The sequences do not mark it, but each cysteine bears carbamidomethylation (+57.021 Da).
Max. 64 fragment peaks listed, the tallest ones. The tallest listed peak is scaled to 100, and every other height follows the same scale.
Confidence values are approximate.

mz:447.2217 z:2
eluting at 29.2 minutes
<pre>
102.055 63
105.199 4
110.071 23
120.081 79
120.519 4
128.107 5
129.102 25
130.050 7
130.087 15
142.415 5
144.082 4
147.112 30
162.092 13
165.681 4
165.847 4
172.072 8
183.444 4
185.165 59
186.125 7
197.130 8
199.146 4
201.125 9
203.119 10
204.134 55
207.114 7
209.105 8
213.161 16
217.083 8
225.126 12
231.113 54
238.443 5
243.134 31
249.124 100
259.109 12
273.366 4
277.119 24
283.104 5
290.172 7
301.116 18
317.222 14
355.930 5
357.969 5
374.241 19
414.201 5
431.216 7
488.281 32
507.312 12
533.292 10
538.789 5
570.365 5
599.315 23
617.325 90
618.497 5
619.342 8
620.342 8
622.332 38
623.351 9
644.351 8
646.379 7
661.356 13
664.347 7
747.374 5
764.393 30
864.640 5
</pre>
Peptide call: (ac)-SFENGIGK (almost certain, 99%)
Precursor error: -0.2 ppm
Explained intensity: 59%
Bond coverage: 7 of 7
From protein: Carnitine O-palmitoyltransferase 2, mitochondrial (CPT2, P23786)
Residues: 86-93
Organism: Homo sapiens
Neutral mass: 892.429 Da
Residues the ladder does not order: none
Peak labels:
* 102.055 = a1
* 120.081 = immonium F
* 129.102 = y1-H2O
* 130.050 = b1
* 130.087 = y1-NH3
* 147.112 = y1
* 172.072 = int NG
* 186.125 = y2-H2O
* 204.134 = y2
* 249.124 = a2
* 259.109 = b2-H2O
* 277.119 = b2
* 283.104 = int ENG-H2O
* 301.116 = int ENG
* 317.222 = y3
* 374.241 = y4
* 414.201 = int ENGI
* 488.281 = y5
* 599.315 = y6-H2O
* 617.325 = y6
* 747.374 = y7-NH3
* 764.393 = y7

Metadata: This sample is of Homo sapiens origin. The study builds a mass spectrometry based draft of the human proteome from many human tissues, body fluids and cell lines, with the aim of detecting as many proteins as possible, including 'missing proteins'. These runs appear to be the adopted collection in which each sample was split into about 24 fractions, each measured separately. The protein sample was treated with trypsin for digestion. MS2 fragmentation method: HCD.